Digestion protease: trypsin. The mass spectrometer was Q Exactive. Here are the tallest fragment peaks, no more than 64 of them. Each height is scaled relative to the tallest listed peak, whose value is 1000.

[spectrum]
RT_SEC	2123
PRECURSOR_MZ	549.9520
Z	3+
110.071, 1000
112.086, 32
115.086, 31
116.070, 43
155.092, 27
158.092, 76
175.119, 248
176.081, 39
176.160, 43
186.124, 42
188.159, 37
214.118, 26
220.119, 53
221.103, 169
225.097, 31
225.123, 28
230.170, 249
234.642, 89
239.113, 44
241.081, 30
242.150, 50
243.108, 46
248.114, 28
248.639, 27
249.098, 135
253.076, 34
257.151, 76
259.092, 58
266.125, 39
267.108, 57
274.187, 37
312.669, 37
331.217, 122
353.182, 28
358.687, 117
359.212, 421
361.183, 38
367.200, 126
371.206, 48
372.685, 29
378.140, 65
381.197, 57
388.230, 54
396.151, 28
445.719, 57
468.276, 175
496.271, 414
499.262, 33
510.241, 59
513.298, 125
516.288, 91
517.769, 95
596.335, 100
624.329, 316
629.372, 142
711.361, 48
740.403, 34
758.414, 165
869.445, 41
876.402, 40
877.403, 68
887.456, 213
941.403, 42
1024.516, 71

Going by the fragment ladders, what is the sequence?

The precursor has m/z 549.9520 and charge 3+, which gives a neutral mass of 1646.834 Da.

y series, C-terminal end first, starting from the mass of water plus a proton (19.018):
y1 175.119: +156.101 = R
y2 274.187: +99.068 = V
y3 388.230: +114.043 = N
y4 516.288: +128.058 = Q
y5 629.372: +113.084 = L/I
y6 758.414: +129.042 = E
y7 887.456: +129.042 = E
y8 1024.516: +137.060 = H
Final y -> MH+: 623.33 = an unread stretch

b-ion series, N-terminus onward, starting at 1.007 (a proton):
b1 359.212: +358.205 = E with the terminal +229.16
b2 496.271: +137.059 = H
b3 624.329: +128.058 = Q

The matching sequence is (tmt)-EHQHEEIQNVR, which has a calculated mass of 1646.833 Da. The steps do not tell L from I, so the letters chosen there are not shown by the ladders.

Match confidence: almost certain
Fragment assignments: 175.119 = y1+, 274.187 = y2+, 388.230 = y3+, 516.288 = y4+, 629.372 = y5+, 758.414 = y6+, 887.456 = y7+, 1024.516 = y8+, 359.212 = b1+, 496.271 = b2+, 248.639 = b2++, 624.329 = b3+, 312.669 = b3++, 381.197 = b4++, 445.719 = b5++, 510.241 = b6++, 158.092 = y1-NH3+, 371.206 = y3-NH3+, 499.262 = y4-NH3+, 740.403 = y6-H2O+, 869.445 = y7-H2O+, 372.685 = b4-NH3++, 331.217 = a1+, 468.276 = a2+, 596.335 = a3+, 186.124 = NV-CO internal, 214.118 = NV internal, 239.113 = HE-CO internal, 241.081 = EE-H2O internal, 242.150 = IQ internal, 243.108 = QN internal, 249.098 = HE-H2O internal, 259.092 = EE internal, 266.125 = HQ internal, 267.108 = HE internal, 378.140 = HEE-H2O internal, 396.151 = HEE internal, 110.071 = imm H, 112.086 = imm R-NH3, 230.170 = tag ion